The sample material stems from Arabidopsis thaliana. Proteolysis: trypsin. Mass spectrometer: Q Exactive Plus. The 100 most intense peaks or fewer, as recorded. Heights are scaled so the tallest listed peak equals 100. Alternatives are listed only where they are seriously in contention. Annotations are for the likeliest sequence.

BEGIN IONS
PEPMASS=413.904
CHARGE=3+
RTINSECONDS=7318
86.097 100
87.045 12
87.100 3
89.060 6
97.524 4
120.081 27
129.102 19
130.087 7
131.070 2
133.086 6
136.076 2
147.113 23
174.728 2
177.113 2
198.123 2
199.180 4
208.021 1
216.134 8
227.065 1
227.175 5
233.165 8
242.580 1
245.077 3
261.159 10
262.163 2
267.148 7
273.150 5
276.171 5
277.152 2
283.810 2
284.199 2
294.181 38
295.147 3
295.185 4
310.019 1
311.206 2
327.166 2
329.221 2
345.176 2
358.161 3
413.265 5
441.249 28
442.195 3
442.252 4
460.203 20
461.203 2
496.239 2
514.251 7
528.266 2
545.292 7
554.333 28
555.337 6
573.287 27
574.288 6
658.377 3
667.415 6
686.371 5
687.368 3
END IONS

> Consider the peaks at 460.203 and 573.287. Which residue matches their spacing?
It works out to 113.084, which fits leucine or isoleucine (L/I) (residue mass 113.084).

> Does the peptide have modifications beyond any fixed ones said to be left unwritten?
No, none to report.

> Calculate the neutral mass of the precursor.
In daltons, 1238.690, from (m/z − 1.00728) × 3.

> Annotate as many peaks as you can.
147.11 -> y1 +K; 294.18 -> y2 +F; 441.25 -> y3 +F; 554.33 -> y4 +L; 667.42 -> y5 +L; 216.13 -> b2 +SK; 345.18 -> b3 +E; 460.20 -> b4 +D; 573.29 -> b5 +I; 686.37 -> b6 +L; 129.10 -> y1-H2O; 130.09 -> y1-NH3; 276.17 -> y2-H2O; 277.15 -> y2-NH3; 198.12 -> b2-H2O; 327.17 -> b3-H2O; 442.20 -> b4-H2O; 545.29 -> a5; 658.38 -> a6; 199.18 -> IL-CO internal; 227.07 -> ED-H2O internal; 227.18 -> IL internal; 233.17 -> LF-CO internal; 245.08 -> ED internal; 261.16 -> LF internal; 358.16 -> EDI internal; 86.10 -> imm. L/I; 120.08 -> imm. F; 87.10 -> imm. L/I isotope; 262.16 -> LF internal isotope; 295.19 -> y2 isotope; 442.25 -> y3 isotope; 461.20 -> b4 isotope; 555.34 -> y4 isotope; 574.29 -> b5 isotope; 687.37 -> b6 isotope

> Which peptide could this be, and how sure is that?
SKEDILLFFK (0.99)

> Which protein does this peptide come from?
Ubiquitin C-terminal hydrolase 12 (UBP12, Q9FPT1), residues 688 to 697 (other genes whose proteins hold it: 2).

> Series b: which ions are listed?
b2, b3, b4, b5 and b6.

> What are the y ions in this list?
y1, y2, y3, y4 and y5.

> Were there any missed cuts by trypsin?
1 missed, following K2.